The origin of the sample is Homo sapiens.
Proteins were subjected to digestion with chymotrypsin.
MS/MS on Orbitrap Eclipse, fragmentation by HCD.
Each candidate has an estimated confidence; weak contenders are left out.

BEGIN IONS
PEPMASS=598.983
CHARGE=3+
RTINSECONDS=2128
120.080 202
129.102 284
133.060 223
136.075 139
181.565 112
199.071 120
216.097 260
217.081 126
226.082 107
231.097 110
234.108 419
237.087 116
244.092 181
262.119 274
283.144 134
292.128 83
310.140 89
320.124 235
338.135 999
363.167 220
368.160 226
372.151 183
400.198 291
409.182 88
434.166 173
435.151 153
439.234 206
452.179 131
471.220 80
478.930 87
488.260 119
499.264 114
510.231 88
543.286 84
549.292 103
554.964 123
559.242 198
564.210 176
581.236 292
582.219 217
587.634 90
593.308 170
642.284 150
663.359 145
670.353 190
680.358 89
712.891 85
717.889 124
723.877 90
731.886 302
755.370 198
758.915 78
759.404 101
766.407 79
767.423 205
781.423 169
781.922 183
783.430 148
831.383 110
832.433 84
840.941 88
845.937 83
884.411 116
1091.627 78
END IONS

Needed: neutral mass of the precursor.
By the relation M = (m/z − 1.00728) × 3, M is 1793.927 Da.

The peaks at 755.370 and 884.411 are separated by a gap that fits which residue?
The difference is 129.041, which corresponds to glutamate (E), residue mass 129.043.

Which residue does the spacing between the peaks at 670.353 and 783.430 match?
gap=113.077; residue=leucine or isoleucine (L/I); residue mass=113.084

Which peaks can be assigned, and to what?
133.060 is y1, 234.108 is y2, 642.284 is y6, 755.370 is y7, 884.411 is y8, 840.941 is y15++, 244.092 is b2, 372.151 is b3, 471.220 is b4, 670.353 is b6, 783.430 is b7, 663.359 is b12++, 731.886 is b13++, 781.423 is b14++, 217.081 is y2-NH3, 767.423 is y14-H2O++, 832.433 is y15-NH3++, 226.082 is b2-H2O, 766.407 is b7-NH3, 216.097 is a2, 593.308 is parent-NH3+++, 409.182 is GDHV internal, 781.922 is b14++ 13C

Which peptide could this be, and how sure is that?
#1 NEQVKAIKELGDHVTN	confident

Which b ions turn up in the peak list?
b2, b3, b4, b6, b7, b12, b13 and b14.